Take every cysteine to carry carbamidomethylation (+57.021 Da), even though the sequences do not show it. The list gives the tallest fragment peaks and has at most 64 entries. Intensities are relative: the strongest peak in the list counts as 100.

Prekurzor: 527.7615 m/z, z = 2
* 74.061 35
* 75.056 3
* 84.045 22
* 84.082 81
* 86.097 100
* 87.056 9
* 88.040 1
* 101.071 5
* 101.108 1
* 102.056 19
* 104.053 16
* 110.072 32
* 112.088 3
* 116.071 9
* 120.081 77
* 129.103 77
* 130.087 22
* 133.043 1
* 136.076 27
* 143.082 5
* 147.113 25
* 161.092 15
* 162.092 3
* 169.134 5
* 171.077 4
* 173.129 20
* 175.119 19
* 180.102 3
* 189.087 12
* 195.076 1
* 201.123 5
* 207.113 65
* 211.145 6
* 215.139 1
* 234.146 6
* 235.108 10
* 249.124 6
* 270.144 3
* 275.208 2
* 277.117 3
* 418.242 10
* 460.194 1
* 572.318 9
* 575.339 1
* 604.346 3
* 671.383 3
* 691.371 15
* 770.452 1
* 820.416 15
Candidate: SFESSVGVSR
Estimated confidence: secure
Monoisotopic mass: 1053.5091 Da; Backbone bonds with an ion: 5 of 9; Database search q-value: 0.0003; Neutral mass: 1053.508 Da; Order taken from the database: S1-F2, S5-V6, G7-S9
Assigned peaks:
immonium E-18: 84.045
immonium E: 102.056
immonium R-17: 112.088
immonium F: 120.081
y1: 175.119
a2: 207.113
b2: 235.108
y4: 418.242
y6: 604.346
y7: 691.371
y8: 820.416

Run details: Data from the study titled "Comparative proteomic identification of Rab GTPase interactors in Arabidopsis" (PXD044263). This one is from Arabidopsis thaliana. Sample conditions: strain: Col-0; material: roots; treatment: naphthyl acetic acid; dose: 5 µM; time: 3 days after treatment (17 days growth); medium: 0.3x Murashige and Skoog, 1% sucrose, liquid; extract: anti-GFP co-immunoprecipitation of crosslinked microsomes. Proteins were cut into peptides with trypsin. Mass spectrometer: Q Exactive.